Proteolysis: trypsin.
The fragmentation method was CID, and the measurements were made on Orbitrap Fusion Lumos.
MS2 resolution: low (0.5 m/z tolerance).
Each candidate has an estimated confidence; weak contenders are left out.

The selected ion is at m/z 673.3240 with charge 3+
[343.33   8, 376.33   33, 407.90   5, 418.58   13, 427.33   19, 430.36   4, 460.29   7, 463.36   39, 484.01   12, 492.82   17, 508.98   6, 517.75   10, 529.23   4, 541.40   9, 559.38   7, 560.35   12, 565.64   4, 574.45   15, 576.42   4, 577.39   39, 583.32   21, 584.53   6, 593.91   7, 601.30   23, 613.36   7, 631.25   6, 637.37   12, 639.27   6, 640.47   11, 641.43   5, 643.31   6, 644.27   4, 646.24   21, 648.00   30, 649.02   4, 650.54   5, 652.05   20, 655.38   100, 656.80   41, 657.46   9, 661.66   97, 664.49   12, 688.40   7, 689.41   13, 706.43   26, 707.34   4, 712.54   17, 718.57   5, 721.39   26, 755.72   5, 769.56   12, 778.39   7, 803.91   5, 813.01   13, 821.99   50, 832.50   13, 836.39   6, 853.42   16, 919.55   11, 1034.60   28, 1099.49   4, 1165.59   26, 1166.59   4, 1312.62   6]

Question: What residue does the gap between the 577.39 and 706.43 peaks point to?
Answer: Here the gap is 129.04, a match for glutamate (E) with its residue mass of 129.04.

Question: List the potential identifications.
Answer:
* [+229.1629]-ISGSGSNSDMM[+15.9949]ENSK[+229.1629] (99%)

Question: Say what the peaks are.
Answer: 343.33 is b1, 376.33 is y1, 407.90 is b7-H2O++, 427.33 is y5++, 430.36 is b2, 460.29 is b8++, 463.36 is y2, 492.82 is y6++, 508.98 is b9-H2O++, 517.75 is b9++, 541.40 is y7-H2O++, 559.38 is y3-H2O, 560.35 is y3-NH3, 574.45 is b4 or b10-H2O++, 577.39 is y3, 583.32 is b10++, 593.91 is y8++, 613.36 is b5-H2O, 648.00 is b11-H2O++, 656.80 is b11++, 688.40 is y4-H2O, 689.41 is y4-NH3, 706.43 is y4, 707.34 is y4 iso1, 712.54 is b12-H2O++, 718.57 is b6, 721.39 is b12++, 769.56 is b13-H2O++, 778.39 is b13++, 813.01 is b14-H2O++, 821.99 is b14++, 832.50 is b7, 836.39 is y5-NH3, 853.42 is y5, 919.55 is b8, 1034.60 is b9, 1099.49 is y7, 1165.59 is b10, 1166.59 is b10 iso1, 1312.62 is b11

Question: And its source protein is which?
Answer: Transcriptional regulator ATRX (ATRX, P46100), residues 47 to 61.